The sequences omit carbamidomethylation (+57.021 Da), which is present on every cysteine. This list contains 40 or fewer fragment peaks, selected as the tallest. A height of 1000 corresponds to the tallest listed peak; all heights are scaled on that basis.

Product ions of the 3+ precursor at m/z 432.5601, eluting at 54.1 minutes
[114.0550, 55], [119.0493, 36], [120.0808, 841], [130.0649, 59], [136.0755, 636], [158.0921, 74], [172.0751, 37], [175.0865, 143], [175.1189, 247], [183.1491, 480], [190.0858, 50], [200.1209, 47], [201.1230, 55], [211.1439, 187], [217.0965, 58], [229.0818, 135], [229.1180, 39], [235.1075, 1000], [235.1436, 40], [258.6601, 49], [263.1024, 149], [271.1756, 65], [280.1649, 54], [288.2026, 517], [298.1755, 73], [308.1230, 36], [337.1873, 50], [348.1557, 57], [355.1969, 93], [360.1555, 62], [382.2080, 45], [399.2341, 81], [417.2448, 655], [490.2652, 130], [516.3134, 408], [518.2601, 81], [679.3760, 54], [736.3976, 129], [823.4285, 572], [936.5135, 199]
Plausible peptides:
- DFPLSGYVELR (0.99)
Mods: none; Calculated monoisotopic mass: 1294.6558 Da; Source protein: NADH dehydrogenase [ubiquinone] iron-sulfur protein 3, mitochondrial (NDUFS3, O75489); Location: 201-211; Species: Homo sapiens; Order not shown by the fragments: D1-F2
Explained peaks:
175.12 → y1
288.20 → y2
417.24 → y3
516.31 → y4
258.66 → y4(2+)
679.38 → y5
736.40 → y6
823.43 → y7
936.51 → y8
263.10 → b2
360.16 → b3
158.09 → y1-NH3
271.18 → y2-NH3
399.23 → y3-H2O
200.12 → y3-H2O(2+)
235.11 → a2
183.15 → PL-CO internal
201.12 → LS internal
211.14 → PL internal
229.12 → VE internal
280.16 → PLS-H2O internal
298.18 → PLS internal
308.12 → SGY internal
355.20 → PLSG internal
518.26 → PLSGY internal
120.08 → Imm-F
136.08 → Imm-Y

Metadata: Sample source (organism): Homo sapiens. Sample conditions: material: right atrium biopsy; clinical group: mitral valve regurgitation; fraction: 9. The digesting enzyme was trypsin. Spectra were acquired by HCD fragmentation; the instrument was Q Exactive.